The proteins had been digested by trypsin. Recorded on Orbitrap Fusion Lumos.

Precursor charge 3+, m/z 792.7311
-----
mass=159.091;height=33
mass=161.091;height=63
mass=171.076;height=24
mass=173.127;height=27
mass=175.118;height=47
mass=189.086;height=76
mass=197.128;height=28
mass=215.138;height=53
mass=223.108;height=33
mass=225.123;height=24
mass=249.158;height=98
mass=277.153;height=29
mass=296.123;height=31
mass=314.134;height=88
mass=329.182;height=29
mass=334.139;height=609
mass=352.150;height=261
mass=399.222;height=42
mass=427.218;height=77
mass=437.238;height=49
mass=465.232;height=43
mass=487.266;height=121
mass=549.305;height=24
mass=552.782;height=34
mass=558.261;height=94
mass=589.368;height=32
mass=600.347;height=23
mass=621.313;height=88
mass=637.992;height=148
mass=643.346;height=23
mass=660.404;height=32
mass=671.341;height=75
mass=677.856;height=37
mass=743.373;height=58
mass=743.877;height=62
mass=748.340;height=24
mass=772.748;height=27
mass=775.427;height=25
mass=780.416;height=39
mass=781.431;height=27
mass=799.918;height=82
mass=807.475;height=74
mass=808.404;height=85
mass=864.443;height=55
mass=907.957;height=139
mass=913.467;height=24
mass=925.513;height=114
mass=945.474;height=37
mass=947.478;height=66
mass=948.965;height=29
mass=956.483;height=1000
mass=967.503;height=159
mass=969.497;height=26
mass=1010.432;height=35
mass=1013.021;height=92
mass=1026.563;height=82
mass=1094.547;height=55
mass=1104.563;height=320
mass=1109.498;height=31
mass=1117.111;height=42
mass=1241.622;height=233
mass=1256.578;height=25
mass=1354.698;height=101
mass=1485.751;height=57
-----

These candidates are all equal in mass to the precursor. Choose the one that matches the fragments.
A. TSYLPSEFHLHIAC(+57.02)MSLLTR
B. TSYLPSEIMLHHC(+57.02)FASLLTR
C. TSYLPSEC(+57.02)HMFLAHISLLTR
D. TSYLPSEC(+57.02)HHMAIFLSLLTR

TSYLPSEIMLHHC(+57.02)FASLLTR, labeled B.

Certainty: 0.99
Annotated peaks: 175.118 y1; 589.368 y5; 660.404 y6; 807.475 y7; 967.503 y8; 1104.563 y9; 552.782 y9^2+; 1241.622 y10; 621.313 y10^2+; 1354.698 y11; 677.856 y11^2+; 1485.751 y12; 743.373 y12^2+; 799.918 y13^2+; 864.443 y14^2+; 907.957 y15^2+; 956.483 y16^2+; 1013.021 y17^2+; 1094.547 y18^2+; 189.086 b2; 352.150 b3; 465.232 b4; 947.478 y16-H2O^2+; 171.076 b2-H2O; 334.139 b3-H2O; 161.091 a2; 437.238 a4; 197.128 internal-LT-H2O; 215.138 internal-LT; 249.158 internal-YL-CO; 277.153 internal-YL; 296.123 internal-PSE-H2O; 314.134 internal-PSE; 427.218 internal-LPSE; 558.261 internal-PSEIM; 671.341 internal-PSEIML; 743.877 y12^2+ isotope
Apparently also in the isolation window: ELDSITPEVLPGWK/2 at m/z 792.42, with 487.266 y4; 600.347 y5; 925.513 y8; 1026.563 y9